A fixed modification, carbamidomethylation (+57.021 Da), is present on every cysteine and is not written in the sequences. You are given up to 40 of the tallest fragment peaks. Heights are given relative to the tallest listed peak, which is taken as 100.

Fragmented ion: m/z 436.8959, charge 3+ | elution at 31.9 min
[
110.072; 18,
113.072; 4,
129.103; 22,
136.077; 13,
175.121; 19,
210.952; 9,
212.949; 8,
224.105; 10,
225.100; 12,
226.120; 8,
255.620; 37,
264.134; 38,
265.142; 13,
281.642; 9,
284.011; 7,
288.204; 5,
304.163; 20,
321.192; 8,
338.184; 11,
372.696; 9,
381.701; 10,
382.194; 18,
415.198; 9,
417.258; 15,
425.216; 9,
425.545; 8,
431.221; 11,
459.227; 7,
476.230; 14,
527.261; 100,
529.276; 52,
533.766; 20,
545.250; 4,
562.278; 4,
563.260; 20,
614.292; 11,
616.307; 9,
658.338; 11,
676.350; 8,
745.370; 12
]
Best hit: QNIHSLSPQER, 0.90
Chemical formula: C54H89N19O19
Monoisotopic mass: 1307.6582 Da
Precursor mass error: +5.8 ppm
Protein: L-dopachrome tautomerase (DCT, P40126)
Measured neutral mass: 1307.666 Da
Residues whose order the peaks leave open: Q1-L6, P8-Q9
Fragment ions:
[
110.072; 18 immonium H,
113.072; 4 unknown,
129.103; 22 unknown,
136.077; 13 unknown,
175.121; 19 y1,
210.952; 9 unknown,
212.949; 8 unknown,
224.105; 10 unknown,
225.100; 12 b2-H2O,
226.120; 8 internal PQ,
255.620; 37 unknown,
264.134; 38 unknown,
265.142; 13 y4(2+),
281.642; 9 b5-H2O(2+),
284.011; 7 unknown,
288.204; 5 unknown,
304.163; 20 y2,
321.192; 8 unknown,
338.184; 11 b3-H2O,
372.696; 9 unknown,
381.701; 10 b7-H2O(2+),
382.194; 18 b7-NH3(2+),
415.198; 9 y3-NH3,
417.258; 15 unknown,
425.216; 9 internal HSLS,
425.545; 8 unknown,
431.221; 11 prec-NH3(3+),
459.227; 7 unknown,
476.230; 14 b4-NH3,
527.261; 100 unknown,
529.276; 52 y4,
533.766; 20 unknown,
545.250; 4 unknown,
562.278; 4 b5-H2O,
563.260; 20 b5-NH3,
614.292; 11 unknown,
616.307; 9 y5,
658.338; 11 unknown,
676.350; 8 b6-NH3,
745.370; 12 unknown
]

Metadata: Species sampled: Homo sapiens. Protease for the digest: trypsin. Fragmentation | HCD.